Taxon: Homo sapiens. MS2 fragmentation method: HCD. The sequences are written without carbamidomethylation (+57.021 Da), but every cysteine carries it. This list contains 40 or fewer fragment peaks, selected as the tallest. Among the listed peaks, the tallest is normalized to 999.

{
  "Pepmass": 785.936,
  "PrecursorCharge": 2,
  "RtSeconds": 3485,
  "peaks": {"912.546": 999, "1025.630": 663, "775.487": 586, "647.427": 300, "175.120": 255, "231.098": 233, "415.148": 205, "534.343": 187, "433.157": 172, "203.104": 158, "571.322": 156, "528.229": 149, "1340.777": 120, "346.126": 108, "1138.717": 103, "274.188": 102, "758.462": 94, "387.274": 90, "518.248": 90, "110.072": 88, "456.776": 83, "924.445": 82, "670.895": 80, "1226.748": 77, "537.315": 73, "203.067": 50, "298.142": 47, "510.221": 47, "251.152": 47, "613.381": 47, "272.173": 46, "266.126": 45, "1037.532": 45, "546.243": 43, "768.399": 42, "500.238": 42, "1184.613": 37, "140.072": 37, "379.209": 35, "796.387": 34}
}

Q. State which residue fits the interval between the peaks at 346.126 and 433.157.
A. Observed 87.031, residue mass 87.032, matched to serine (S).

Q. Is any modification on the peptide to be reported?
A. Nope.

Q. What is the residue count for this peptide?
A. Length: 13 residues.

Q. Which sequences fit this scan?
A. TEDSILHQLFIVR - very strong

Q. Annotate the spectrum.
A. 175.120 [y1], 274.188 [y2], 387.274 [y3], 534.343 [y4], 647.427 [y5], 775.487 [y6], 912.546 [y7], 456.776 [y7²⁺], 1025.630 [y8], 1138.717 [y9], 613.381 [y10²⁺], 1340.777 [y11], 670.895 [y11²⁺], 231.098 [b2], 346.126 [b3], 433.157 [b4], 546.243 [b5], 796.387 [b7], 924.445 [b8], 1037.532 [b9], 758.462 [y6-NH3], 415.148 [b4-H2O], 528.229 [b5-H2O], 203.104 [a2], 518.248 [a5], 203.067 [DS internal], 251.152 [LH internal], 266.126 [HQ internal], 379.209 [LHQ internal], 110.072 [H immonium]